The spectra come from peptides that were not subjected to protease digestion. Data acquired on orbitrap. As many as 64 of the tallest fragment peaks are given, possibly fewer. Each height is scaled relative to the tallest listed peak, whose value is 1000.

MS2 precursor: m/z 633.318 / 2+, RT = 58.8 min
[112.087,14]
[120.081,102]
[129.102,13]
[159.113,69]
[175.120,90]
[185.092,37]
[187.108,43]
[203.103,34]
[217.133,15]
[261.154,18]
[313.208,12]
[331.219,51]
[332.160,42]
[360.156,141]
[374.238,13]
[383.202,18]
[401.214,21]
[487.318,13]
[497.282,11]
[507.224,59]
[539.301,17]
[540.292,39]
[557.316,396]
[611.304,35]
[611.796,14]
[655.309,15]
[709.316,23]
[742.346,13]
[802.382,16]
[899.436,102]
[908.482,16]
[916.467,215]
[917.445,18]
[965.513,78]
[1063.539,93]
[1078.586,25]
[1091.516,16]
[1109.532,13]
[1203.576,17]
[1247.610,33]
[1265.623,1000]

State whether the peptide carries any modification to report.
No modifications to list.

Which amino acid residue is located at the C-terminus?
The residue is arginine (R).

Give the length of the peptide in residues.
Residue count: 10.

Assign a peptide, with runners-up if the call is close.
TTFPFDPERR
Confidence: secure

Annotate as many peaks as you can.
175.120 (y1), 331.219 (y2), 557.316 (y4), 916.467 (y7), 1063.539 (y8), 203.103 (b2), 709.316 (b6), 1091.516 (b9), 313.208 (y2-18), 539.301 (y4-18), 540.292 (y4-17), 655.309 (y5-17), 802.382 (y6-17), 899.436 (y7-17), 185.092 (b2-18), 332.160 (b3-18), 1265.623 (prec), 360.156 (internal-PFD), 383.202 (internal-PER), 507.224 (internal-FPFD), 112.087 (immonium R-17), 120.081 (immonium F)